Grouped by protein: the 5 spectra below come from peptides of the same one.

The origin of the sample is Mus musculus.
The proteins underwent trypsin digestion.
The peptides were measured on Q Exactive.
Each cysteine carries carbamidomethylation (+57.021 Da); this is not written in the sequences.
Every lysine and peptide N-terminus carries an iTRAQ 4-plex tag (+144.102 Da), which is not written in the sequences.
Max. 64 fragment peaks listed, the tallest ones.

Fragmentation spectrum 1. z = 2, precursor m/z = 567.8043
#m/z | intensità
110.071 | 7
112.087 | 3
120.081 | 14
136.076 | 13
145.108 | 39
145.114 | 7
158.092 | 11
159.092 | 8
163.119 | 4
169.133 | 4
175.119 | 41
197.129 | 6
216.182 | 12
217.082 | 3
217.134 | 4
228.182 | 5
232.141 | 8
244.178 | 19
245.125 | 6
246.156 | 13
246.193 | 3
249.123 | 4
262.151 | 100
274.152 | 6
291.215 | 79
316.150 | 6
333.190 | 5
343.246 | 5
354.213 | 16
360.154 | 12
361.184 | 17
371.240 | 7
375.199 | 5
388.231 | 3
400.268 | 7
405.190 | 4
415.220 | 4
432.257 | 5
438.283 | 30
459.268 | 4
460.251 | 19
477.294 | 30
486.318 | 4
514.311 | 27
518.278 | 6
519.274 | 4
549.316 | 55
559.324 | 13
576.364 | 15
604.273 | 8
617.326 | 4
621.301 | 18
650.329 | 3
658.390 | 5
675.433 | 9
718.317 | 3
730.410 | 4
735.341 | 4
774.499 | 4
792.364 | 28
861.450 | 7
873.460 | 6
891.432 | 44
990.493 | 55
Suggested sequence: VVGNPFDSR (0.99)
Ions assigned:
mz,ion
175.119,y(1)
262.151,y(2)
621.301,y(5)
735.341,y(6)
792.364,y(7)
891.432,y(8)
244.178,b(1)
343.246,b(2)
400.268,b(3)
514.311,b(4)
873.460,b(7)
158.092,y(1)-NH3
245.125,y(2)-NH3
360.154,y(3)-NH3
604.273,y(5)-NH3
718.317,y(6)-NH3
216.182,a(1)
486.318,a(4)
112.087,R-NH3 immonium
120.081,F immonium
145.108,whole tag

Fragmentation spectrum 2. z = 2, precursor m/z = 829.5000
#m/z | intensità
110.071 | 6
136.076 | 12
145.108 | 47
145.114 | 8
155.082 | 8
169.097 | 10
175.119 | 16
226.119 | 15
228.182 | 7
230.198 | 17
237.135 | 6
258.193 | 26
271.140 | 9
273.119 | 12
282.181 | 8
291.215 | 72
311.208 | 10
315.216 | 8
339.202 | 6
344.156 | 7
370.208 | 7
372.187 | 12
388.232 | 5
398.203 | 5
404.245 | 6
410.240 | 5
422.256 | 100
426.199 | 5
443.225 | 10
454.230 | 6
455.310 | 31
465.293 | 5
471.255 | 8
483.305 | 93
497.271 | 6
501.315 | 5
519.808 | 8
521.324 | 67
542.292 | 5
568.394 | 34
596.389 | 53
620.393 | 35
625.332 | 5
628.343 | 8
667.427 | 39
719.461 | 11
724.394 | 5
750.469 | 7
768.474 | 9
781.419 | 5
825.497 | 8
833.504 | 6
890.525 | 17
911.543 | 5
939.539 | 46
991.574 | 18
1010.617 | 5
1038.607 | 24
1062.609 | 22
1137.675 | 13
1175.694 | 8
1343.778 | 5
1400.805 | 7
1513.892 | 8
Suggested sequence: LGPALATGNVVVMK (0.99)
Ions assigned:
mz,ion
291.215,y(1)
422.256,y(2)
521.324,y(3)
620.393,y(4)
719.461,y(5)
833.504,y(6)
890.525,y(7)
991.574,y(8)
1062.609,y(9)
1175.694,y(10)
1343.778,y(12)
1400.805,y(13)
258.193,b(1)
315.216,b(2)
483.305,b(4)
596.389,b(5)
667.427,b(6)
768.474,b(7)
825.497,b(8)
939.539,b(9)
1038.607,b(10)
1137.675,b(11)
404.245,y(2)-H2O
465.293,b(4)-H2O
750.469,b(7)-H2O
230.198,a(1)
455.310,a(4)
568.394,a(5)
911.543,a(9)
1010.617,a(10)
155.082,internal-GP
169.097,internal-PA
226.119,internal-GPA
271.140,internal-GNV
273.119,internal-TGN
282.181,internal-PAL
339.202,internal-GPAL
344.156,internal-ATGN
370.208,internal-GNVV
372.187,internal-TGNV
145.108,whole tag

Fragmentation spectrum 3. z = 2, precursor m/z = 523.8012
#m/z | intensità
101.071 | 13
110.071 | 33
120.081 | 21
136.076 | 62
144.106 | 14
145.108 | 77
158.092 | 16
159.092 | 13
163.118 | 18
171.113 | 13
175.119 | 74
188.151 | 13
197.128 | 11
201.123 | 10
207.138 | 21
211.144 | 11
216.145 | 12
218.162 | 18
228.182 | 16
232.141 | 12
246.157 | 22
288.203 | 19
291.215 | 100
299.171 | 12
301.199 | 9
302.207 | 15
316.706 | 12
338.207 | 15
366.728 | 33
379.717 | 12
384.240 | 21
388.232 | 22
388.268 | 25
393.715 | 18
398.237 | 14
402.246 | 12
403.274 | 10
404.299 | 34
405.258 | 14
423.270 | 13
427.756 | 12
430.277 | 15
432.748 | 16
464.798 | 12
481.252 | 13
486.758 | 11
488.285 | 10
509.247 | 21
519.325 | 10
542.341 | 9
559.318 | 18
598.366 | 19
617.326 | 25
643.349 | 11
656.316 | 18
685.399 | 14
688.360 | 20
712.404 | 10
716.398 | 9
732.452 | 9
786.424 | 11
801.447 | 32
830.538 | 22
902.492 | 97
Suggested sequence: TIEEVVGR (0.99)
Ions assigned:
mz,ion
175.119,y(1)
232.141,y(2)
430.277,y(4)
559.318,y(5)
688.360,y(6)
801.447,y(7)
246.157,b(1)
488.285,b(3)
617.326,b(4)
716.398,b(5)
158.092,y(1)-NH3
218.162,a(1)
145.108,whole tag

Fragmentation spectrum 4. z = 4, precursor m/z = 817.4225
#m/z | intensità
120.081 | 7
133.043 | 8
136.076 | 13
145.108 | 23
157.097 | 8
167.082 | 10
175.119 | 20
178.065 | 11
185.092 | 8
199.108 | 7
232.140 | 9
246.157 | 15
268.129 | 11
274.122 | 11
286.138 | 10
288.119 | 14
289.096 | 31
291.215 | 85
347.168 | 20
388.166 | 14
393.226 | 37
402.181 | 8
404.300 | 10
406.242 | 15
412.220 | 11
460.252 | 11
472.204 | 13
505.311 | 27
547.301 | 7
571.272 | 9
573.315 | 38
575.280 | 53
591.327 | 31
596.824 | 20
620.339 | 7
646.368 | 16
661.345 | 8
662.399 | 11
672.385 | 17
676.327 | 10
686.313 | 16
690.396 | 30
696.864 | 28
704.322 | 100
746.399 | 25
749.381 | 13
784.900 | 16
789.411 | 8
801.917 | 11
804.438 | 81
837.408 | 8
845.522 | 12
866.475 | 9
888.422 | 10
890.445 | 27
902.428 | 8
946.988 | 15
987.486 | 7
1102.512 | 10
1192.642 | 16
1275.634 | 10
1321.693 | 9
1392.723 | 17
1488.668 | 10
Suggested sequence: TFPTVNPSTGEVICQVAEGNKEDVDK (0.99)
Ions assigned:
mz,ion
291.215,y(1)
406.242,y(2)
505.311,y(3)
620.339,y(4)
749.381,y(5)
1192.642,y(8)
596.824,y(8)++
1321.693,y(9)
661.345,y(9)++
1392.723,y(10)
696.864,y(10)++
746.399,y(11)++
890.445,y(13)++
946.988,y(14)++
246.157,b(1)
393.226,b(2)
591.327,b(4)
690.396,b(5)
804.438,b(6)
1275.634,b(11)
801.917,y(12)-NH3++
573.315,b(4)-H2O
672.385,b(5)-H2O
662.399,a(5)
157.097,internal-PS-CO
167.082,internal-PS-H2O
185.092,internal-PS
199.108,internal-PT
268.129,internal-PST-H2O
274.122,internal-IC
286.138,internal-PST
288.119,internal-TGE
289.096,internal-CQ
388.166,internal-CQV
402.181,internal-ICQ
412.220,internal-PTVN
472.204,internal-PSTGE
571.272,internal-PSTGEV
120.081,F immonium
133.043,C(cam) immonium
145.108,whole tag

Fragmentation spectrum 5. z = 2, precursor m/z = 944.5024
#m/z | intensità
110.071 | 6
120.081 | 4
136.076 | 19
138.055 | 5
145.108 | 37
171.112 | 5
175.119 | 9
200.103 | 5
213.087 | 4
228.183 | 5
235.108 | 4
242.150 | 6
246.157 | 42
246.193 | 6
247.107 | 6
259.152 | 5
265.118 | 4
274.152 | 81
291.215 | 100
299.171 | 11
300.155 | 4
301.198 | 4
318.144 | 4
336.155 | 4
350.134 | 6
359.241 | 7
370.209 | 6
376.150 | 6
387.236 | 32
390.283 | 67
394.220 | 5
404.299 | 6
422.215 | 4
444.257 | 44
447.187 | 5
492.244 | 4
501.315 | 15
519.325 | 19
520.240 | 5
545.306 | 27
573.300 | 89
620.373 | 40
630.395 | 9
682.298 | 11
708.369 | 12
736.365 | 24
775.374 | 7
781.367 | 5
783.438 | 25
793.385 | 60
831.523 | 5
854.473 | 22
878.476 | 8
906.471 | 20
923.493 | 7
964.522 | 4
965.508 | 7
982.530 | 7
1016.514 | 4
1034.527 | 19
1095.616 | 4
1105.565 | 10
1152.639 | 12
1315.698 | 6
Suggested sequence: ELGEYGLQAYTEVK (0.99)
Ions assigned:
mz,ion
291.215,y(1)
390.283,y(2)
519.325,y(3)
620.373,y(4)
783.438,y(5)
854.473,y(6)
982.530,y(7)
1095.616,y(8)
1152.639,y(9)
1315.698,y(10)
274.152,b(1)
387.236,b(2)
444.257,b(3)
573.300,b(4)
736.365,b(5)
793.385,b(6)
906.471,b(7)
1034.527,b(8)
1105.565,b(9)
501.315,y(3)-H2O
964.522,y(7)-H2O
965.508,y(7)-NH3
775.374,b(6)-H2O
1016.514,b(8)-H2O
246.157,a(1)
359.241,a(2)
545.306,a(4)
708.369,a(5)
878.476,a(7)
171.112,internal-LG
200.103,internal-QA
235.108,internal-AY
242.150,internal-LQ
247.107,internal-YT-H2O
265.118,internal-YT
299.171,internal-GLQ
300.155,internal-LGE
318.144,internal-AYT-H2O
336.155,internal-AYT
350.134,internal-GEY
370.209,internal-GLQA
136.076,Y immonium
145.108,whole tag

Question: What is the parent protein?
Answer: Aldehyde dehydrogenase, mitochondrial (Aldh2, P47738).

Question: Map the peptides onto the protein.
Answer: TFPTVNPSTGEVICQVAEGNKEDVDK (55-80), LGPALATGNVVVMK (198-211), VVGNPFDSR (349-357), TIEEVVGR (431-438), ELGEYGLQAYTEVK (495-508).

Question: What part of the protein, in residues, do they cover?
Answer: 14%, that is 71 of 519 residues.